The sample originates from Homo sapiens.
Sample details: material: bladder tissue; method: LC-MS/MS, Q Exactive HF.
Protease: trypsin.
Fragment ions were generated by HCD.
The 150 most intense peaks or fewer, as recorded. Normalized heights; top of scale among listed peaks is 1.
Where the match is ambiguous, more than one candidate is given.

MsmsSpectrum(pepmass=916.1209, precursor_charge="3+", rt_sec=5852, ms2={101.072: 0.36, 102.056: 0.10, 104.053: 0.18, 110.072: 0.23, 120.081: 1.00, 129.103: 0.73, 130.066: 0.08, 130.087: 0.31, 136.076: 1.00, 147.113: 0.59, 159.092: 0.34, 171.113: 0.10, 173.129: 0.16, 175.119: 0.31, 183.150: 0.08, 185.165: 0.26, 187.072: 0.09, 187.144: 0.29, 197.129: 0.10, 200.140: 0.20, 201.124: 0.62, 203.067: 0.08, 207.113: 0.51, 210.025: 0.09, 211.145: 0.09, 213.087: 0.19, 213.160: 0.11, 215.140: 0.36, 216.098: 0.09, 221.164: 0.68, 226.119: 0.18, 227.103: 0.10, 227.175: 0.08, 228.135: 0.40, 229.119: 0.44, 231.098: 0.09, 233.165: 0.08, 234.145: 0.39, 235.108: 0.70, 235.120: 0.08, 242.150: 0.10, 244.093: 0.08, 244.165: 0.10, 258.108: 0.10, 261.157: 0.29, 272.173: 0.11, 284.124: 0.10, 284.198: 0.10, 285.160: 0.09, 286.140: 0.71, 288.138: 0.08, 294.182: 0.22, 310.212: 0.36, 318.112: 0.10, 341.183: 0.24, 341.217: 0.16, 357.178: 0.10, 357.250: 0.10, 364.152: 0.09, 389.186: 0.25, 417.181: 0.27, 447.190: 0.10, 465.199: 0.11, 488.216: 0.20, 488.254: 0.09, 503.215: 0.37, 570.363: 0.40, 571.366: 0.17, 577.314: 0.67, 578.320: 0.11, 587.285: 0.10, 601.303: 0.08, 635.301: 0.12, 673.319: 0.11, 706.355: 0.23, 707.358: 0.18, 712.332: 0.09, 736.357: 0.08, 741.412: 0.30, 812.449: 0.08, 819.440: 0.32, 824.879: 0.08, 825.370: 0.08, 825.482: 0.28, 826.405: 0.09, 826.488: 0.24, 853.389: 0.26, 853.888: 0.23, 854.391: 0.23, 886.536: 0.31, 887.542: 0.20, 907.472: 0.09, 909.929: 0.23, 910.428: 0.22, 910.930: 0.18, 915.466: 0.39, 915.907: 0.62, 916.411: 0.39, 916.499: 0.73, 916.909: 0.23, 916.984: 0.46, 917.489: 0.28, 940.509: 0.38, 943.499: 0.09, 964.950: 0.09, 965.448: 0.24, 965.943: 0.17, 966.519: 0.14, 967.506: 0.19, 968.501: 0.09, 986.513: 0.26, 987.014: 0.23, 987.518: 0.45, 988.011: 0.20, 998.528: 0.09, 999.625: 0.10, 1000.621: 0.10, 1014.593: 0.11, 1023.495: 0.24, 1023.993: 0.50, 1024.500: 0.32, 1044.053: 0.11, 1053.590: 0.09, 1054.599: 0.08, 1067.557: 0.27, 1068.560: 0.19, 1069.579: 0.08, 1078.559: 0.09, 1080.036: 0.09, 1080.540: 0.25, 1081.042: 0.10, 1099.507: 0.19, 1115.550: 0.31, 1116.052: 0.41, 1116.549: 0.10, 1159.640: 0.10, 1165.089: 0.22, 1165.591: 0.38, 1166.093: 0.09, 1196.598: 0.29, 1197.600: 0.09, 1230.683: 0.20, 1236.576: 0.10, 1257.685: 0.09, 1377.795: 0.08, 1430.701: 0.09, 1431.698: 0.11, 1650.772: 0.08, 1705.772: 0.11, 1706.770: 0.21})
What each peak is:
* 101.072 = Imm-Q
* 102.056 = Imm-E
* 104.053 = Imm-M
* 110.072 = Imm-H
* 129.103 = y1-H2O
* 130.087 = y1-NH3
* 136.076 = Imm-Y
* 147.113 = y1
* 159.092 = Imm-W
* 201.124 = a2
* 229.119 = b2
* 234.145 = y2
* 284.124 = int GPE
* 284.198 = int VAI
* 286.140 = b3
* 288.138 = int GMV
* 318.112 = int EGM
* 341.217 = int IVQ
* 389.186 = a4
* 417.181 = b4
* 587.285 = b6
* 635.301 = y6
* 824.879 = y14++
* 853.389 = y15++
* 853.888 = y15++ isotope
* 854.391 = y15++ 2nd isotope
* 909.929 = y16++
* 910.428 = y16++ isotope
* 910.930 = y16++ 2nd isotope
* 964.950 = y17-H2O++
* 965.448 = y17-NH3++
* 965.943 = y17-NH3++ isotope
* 1023.495 = y18++
* 1023.993 = y18++ isotope
* 1024.500 = y18++ 2nd isotope
* 1080.036 = y19++
* 1080.540 = y19++ isotope
* 1081.042 = y19++ 2nd isotope
* 1099.507 = y10
* 1115.550 = y20++
* 1116.052 = y20++ isotope
* 1116.549 = y20++ 2nd isotope
* 1165.089 = y21++
* 1165.591 = y21++ isotope
* 1166.093 = y21++ 2nd isotope
* 1236.576 = y11
* 1705.772 = y15
* 1706.770 = y15 isotope
Peptide matches:
#1 VEGMVAIVQLGPEWHGMLYSQADSK selected as M+1 (confidence 90%)
Formula: C122H189N31O37S2; Species: Homo sapiens; Precursor neutral mass: 2745.341 Da (M+1 peak); Residues the ladder does not order: V1-E2, V8-Q9, P12-W14, G16-Y19, S20-D23